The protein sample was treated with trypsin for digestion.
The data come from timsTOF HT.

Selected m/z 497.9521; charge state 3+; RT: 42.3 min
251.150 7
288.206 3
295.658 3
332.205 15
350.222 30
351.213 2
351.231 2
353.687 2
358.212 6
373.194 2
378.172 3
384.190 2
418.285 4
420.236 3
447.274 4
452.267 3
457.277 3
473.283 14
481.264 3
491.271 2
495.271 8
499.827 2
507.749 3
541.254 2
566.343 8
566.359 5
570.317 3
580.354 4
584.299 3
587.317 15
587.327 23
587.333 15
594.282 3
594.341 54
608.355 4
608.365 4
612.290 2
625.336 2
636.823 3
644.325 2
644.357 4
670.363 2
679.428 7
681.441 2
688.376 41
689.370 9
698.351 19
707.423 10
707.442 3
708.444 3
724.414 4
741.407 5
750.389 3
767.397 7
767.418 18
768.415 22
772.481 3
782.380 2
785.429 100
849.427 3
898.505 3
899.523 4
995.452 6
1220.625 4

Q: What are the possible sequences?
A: HLVPFLPTNANIR
Posterior probability: 0.99

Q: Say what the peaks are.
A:
y2	288.206
y4	473.283
y5	587.327
y6	688.376
y7	785.429
y8	898.505
y12^3+	452.267
b2	251.150
b3	350.222
b4	447.274
b5	594.341
b6	707.423
y6-18	670.363
y7-18	767.418
y7-17	768.415
b3-18	332.205
a5	566.343
a6	679.428
int. PFL	358.212
int. PTNA	384.190